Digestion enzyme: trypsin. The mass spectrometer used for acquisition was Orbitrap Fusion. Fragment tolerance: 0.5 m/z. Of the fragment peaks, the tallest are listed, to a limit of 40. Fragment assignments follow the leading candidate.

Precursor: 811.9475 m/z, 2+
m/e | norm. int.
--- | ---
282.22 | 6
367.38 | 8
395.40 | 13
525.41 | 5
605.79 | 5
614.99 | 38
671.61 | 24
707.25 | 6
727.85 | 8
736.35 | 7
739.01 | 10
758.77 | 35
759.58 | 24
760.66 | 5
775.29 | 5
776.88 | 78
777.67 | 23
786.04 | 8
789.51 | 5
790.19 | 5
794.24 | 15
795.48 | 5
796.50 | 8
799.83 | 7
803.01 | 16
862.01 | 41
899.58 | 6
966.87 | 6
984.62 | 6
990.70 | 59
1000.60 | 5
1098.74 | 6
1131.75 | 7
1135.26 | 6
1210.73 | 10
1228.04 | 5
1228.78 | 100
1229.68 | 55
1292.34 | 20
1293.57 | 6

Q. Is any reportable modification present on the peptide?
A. No, none to report.

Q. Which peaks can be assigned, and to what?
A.
ion	m/z
y4	525.41
y10	1131.75
y11	1228.78
y11^2	614.99
y12^2	671.61
y13^2	727.85
y14^2	776.88
b3	282.22
b4	395.40
b11	1098.74
b14^2	739.01
y11-18	1210.73
a4	367.38
prec-18^2	803.01
y11 13C	1229.68

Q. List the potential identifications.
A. APIIPGSYLADQIHK (confident)

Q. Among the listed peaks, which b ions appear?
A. b3, b4, b11 and b14.

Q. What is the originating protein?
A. 4Fe-4S ferredoxin (B2M23_20100, A0AAC9QXS8), residues 317 to 331; number of other genes with the same peptide: 2.

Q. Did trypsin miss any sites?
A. The peptide contains none.

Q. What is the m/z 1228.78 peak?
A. m/z 1228.78 corresponds to y11, i.e. the last 11 residues (PGSYLADQIHK), charge 1+.